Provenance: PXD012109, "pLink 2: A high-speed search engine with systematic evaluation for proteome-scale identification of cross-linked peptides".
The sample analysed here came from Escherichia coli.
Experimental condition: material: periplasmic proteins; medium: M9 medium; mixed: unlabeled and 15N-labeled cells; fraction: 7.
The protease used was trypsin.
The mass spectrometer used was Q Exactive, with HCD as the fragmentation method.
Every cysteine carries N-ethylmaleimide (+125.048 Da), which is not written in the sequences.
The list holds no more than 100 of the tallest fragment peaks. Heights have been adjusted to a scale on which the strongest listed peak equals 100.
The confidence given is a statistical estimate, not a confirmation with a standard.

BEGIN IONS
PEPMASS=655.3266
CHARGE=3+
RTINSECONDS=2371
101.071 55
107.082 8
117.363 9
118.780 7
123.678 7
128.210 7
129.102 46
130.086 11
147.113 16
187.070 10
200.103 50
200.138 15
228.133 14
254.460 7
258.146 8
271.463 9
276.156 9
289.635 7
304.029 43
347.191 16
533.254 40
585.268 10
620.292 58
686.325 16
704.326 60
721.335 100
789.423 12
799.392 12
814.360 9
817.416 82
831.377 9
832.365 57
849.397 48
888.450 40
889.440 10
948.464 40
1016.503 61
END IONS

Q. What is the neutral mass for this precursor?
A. 1962.958 Da, calculated as (m/z − 1.00728) × 3.

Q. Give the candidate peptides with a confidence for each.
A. KLMDDTIAQVQTSGEAEK (prob. 0.99)

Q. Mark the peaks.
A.
y(1)+ 147.113
y(2)+ 276.156
y(3)+ 347.191
y(5)+ 533.254
y(6)+ 620.292
y(7)+ 721.335
y(8)+ 849.397
y(9)+ 948.464
b(6)+ 704.326
b(7)+ 817.416
b(8)+ 888.450
b(9)+ 1016.503
y(1)-H2O+ 129.102
y(1)-NH3+ 130.086
y(2)-H2O+ 258.146
y(8)-H2O+ 831.377
y(8)-NH3+ 832.365
b(5)-H2O+ 585.268
b(6)-H2O+ 686.325
b(7)-H2O+ 799.392
GE internal 187.070
AQ internal 200.103
QV-CO internal 200.138
QV internal 228.133
Imm-Q 101.071

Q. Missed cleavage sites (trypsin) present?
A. No cut occurred after K1, so the count is 1.

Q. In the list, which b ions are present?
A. b6, b7, b8 and b9.

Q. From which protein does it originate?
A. Glutamate/aspartate import solute-binding protein (gltI, P37902), residues 247 to 264.